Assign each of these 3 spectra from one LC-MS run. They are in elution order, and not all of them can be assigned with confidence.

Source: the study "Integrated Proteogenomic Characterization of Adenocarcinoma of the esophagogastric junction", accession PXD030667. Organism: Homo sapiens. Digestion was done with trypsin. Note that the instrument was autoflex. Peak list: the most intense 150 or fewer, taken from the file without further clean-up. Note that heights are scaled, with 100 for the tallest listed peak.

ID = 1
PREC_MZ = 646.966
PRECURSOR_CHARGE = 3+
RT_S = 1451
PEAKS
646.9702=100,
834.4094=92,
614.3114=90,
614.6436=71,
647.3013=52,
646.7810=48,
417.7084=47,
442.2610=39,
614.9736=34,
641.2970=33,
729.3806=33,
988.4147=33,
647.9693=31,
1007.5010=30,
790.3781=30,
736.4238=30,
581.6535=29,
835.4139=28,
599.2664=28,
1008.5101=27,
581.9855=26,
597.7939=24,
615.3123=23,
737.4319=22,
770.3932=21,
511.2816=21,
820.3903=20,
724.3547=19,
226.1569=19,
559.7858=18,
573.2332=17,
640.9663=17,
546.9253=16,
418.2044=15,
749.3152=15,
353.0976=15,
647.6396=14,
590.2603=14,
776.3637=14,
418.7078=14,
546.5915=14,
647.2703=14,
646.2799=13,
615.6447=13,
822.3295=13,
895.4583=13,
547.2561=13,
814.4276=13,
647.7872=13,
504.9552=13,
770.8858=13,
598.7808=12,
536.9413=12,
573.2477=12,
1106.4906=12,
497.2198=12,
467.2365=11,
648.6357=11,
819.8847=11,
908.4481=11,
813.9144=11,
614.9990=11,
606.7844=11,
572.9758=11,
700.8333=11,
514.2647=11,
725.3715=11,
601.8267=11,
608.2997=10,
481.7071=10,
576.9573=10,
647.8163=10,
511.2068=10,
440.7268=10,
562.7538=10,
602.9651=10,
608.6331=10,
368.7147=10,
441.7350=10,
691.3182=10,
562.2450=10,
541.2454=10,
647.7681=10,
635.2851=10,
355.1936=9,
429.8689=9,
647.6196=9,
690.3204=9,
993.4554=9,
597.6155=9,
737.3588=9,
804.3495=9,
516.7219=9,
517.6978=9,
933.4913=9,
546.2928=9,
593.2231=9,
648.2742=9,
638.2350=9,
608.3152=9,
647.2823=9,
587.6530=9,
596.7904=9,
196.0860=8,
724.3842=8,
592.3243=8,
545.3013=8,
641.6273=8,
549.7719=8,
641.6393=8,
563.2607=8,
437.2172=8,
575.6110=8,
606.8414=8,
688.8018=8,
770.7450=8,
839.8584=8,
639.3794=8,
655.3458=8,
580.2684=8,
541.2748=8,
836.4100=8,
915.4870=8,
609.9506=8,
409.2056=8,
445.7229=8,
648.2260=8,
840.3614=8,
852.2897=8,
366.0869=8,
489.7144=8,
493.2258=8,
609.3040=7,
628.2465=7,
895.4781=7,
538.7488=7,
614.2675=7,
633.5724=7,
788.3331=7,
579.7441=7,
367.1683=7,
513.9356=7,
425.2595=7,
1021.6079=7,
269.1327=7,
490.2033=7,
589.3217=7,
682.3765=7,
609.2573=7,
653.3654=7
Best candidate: [Acetyl]-ATSPQKS[Phospho]PSVPKS[Phospho]PTPK
Conf.: medium
Other possibilities: [Acetyl]-ATSPQKSPS[Phospho]VPKS[Phospho]PTPK (very low); [Acetyl]-ATS[Phospho]PQKSPSVPKS[Phospho]PTPK (very low)
These differ only in where the modification sits.
Assignments for the first candidate: y7-98^2 = 368.71 | y7^2 = 417.71 | y4 = 442.26 | y8^2 = 467.24 | int PKS[Phospho]P = 490.20 | y5-98 = 511.28 | y14^3 = 546.59 | y14^3 iso1 = 546.93 | y14^3 iso2 = 547.26 | y5 = 609.26 | parent-98^3 = 614.31 | parent-98^3 iso1 = 614.64 | parent-98^3 iso2 = 614.97 | parent-98^3 iso3 = 615.31 | y6-98 = 639.38 | parent-18^3 = 640.97 | parent-17^3 = 641.30 | parent-17^3 iso1 = 641.63 | parent^3 = 646.97 | parent^3 iso1 = 647.30 | parent^3 iso2 = 647.64 | b6 = 655.35 | b7-98 = 724.35 | y7-98 = 736.42 | y6 = 737.36 | y7-98 iso1 = 737.43 | b13^2 = 749.32 | y14-98^2 = 770.39 | y15-98^2 = 813.91 | b7 = 822.33 | y7 = 834.41 | y7 iso1 = 835.41 | y7 iso2 = 836.41 | b15-17^2 = 839.86 | b15-17^2 iso1 = 840.36 | b9-98 = 908.45 | y8-18 = 915.49 | y8 = 933.49 | b9-18 = 988.41 | b10-98 = 1007.50 | b10-98 iso1 = 1008.51

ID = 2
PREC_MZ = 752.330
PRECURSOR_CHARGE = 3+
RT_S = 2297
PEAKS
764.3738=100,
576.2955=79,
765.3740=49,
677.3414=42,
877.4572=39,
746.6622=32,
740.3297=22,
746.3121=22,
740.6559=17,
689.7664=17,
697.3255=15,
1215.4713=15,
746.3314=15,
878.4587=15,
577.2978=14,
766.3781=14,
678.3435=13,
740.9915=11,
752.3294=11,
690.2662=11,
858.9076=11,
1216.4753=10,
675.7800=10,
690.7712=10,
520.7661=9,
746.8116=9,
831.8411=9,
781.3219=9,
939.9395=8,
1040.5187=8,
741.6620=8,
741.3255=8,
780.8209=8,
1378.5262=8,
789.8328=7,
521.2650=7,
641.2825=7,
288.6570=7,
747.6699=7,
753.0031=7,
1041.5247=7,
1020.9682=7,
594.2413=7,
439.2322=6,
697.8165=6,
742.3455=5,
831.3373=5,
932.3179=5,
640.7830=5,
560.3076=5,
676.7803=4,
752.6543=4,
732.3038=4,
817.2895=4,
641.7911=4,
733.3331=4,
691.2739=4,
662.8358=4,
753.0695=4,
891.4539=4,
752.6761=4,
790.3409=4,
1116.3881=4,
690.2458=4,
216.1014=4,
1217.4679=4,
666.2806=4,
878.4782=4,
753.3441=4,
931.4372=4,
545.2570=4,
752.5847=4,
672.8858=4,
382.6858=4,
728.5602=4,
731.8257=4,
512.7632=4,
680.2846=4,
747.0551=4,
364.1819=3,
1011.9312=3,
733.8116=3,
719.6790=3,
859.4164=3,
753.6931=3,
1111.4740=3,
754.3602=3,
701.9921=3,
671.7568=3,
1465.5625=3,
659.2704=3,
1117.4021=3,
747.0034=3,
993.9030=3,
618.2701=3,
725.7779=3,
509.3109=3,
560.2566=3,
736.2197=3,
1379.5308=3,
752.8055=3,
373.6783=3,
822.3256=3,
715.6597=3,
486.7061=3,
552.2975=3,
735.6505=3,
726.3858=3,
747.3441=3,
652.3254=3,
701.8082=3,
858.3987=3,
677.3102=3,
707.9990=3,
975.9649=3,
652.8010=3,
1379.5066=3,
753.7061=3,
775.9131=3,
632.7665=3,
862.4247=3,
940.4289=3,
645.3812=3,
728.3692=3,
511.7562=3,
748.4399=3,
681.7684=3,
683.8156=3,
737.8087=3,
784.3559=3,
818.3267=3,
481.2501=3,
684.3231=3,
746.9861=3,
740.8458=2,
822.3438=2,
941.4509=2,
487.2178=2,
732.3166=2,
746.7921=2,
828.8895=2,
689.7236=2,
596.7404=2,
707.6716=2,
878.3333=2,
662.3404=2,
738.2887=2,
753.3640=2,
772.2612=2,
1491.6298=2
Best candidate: DTC[Carbamidomethyl]YS[Phospho]PKPSVYLSTPSSASK
Conf.: fairly high
Other possibilities: DTC[Carbamidomethyl]Y[Phospho]SPKPSVYLSTPSSASK (very low)
These differ only in where the modification sits.
Elemental formula: C94H148N23O37PS | Calculated mass: 2253.9865 Da | Bonds covered: 10 of 19
Assignments for the first candidate: y6^2 = 288.66 | int YLS = 364.18 | y8-18^2 = 373.68 | y8^2 = 382.69 | y9^2 = 439.23 | y10-18^2 = 511.76 | y10^2 = 520.77 | y10^2 iso1 = 521.27 | int PSVYL = 560.31 | y6 = 576.30 | y6 iso1 = 577.30 | b11-98^2 = 640.78 | b11-98^2 iso1 = 641.28 | y13^2 = 662.34 | y7 = 677.34 | y7 iso1 = 678.34 | b11^2 = 689.77 | b11^2 iso1 = 690.27 | b11^2 iso2 = 690.77 | b11^2 iso3 = 691.27 | b12-98^2 = 697.33 | parent-98^3 = 719.68 | y14^2 = 726.39 | b12-17^2 = 737.81 | b13-98^2 = 740.85 | b12^2 = 746.31 | parent-18^3 = 746.33 | parent-17^3 = 746.66 | parent^3 = 752.33 | y8 = 764.37 | y8 iso1 = 765.37 | y8 iso2 = 766.38 | b13-18^2 = 780.82 | b13-17^2 = 781.32 | b13^2 = 789.83 | b13^2 iso1 = 790.34 | b14-18^2 = 831.34 | b14-17^2 = 831.84 | y16^2 = 858.40 | y9 = 877.46 | y9 iso1 = 878.46 | y17-17^2 = 931.44 | b7 = 932.32 | y17^2 = 939.94 | y10 = 1040.52 | y10 iso1 = 1041.52 | b9 = 1116.39 | b10 = 1215.47 | b10 iso1 = 1216.48 | b11 = 1378.53 | b11 iso1 = 1379.53 | b12 = 1491.63

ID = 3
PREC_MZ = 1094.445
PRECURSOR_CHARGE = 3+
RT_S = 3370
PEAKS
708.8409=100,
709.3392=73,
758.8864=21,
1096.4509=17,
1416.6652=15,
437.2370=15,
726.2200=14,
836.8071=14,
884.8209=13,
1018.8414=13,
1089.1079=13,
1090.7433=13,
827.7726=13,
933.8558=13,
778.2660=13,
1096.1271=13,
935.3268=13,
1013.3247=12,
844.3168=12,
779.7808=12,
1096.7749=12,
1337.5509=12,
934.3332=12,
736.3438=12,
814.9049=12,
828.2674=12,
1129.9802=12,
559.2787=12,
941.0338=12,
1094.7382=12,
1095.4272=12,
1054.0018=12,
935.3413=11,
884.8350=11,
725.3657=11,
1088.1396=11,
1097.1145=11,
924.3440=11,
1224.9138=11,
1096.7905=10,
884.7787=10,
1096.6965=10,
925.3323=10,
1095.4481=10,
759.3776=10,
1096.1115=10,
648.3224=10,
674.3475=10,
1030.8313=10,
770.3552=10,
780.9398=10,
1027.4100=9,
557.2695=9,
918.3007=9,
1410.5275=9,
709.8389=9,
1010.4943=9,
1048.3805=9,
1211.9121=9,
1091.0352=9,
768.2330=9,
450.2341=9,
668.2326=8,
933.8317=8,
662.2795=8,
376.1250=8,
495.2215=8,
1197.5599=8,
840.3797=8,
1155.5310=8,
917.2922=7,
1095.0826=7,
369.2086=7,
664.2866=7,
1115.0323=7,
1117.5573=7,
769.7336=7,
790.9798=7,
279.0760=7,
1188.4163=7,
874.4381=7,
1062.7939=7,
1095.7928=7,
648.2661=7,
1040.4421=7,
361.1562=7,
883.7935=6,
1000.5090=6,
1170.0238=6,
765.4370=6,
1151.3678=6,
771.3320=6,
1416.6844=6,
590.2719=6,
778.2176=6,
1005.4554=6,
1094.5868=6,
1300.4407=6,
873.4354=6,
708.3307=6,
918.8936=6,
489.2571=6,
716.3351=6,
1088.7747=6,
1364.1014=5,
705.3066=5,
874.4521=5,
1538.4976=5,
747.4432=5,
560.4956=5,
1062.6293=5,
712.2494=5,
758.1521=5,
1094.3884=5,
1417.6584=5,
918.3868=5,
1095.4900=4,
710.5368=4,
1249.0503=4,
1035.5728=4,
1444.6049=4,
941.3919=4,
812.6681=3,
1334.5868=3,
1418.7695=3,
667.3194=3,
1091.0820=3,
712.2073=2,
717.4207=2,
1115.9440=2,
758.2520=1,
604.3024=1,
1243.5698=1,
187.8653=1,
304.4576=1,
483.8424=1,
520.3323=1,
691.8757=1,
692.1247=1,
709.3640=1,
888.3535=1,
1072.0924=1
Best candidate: TC[Carbamidomethyl]NS[Phospho]PQNSTDSVS[Phospho]DIVPDSPFPGALGSDTR
Conf.: very low
Other possibilities: TC[Carbamidomethyl]NS[Phospho]PQNS[Phospho]TDSVSDIVPDSPFPGALGSDTR (very low); TC[Carbamidomethyl]NS[Phospho]PQNSTDS[Phospho]VSDIVPDSPFPGALGSDTR (very low); TC[Carbamidomethyl]NS[Phospho]PQNST[Phospho]DSVSDIVPDSPFPGALGSDTR (very low)
These differ only in where the modification sits.
Assignments for the first candidate: b3 = 376.13 | y11^2 = 559.28 | y6 = 648.32 | y14^2 = 708.84 | y14^2 iso1 = 709.34 | y14^2 iso2 = 709.84 | b6 = 768.23 | y16^2 = 814.90 | y9 = 873.44 | y19^2 = 1005.46 | y20-17^2 = 1040.44 | parent-17^3 = 1088.77 | parent-17^3 iso1 = 1089.11 | y11 = 1117.56 | y24-17^2 = 1249.05 | y14 = 1416.68 | y27-18^2 = 1444.60 | b13 = 1538.50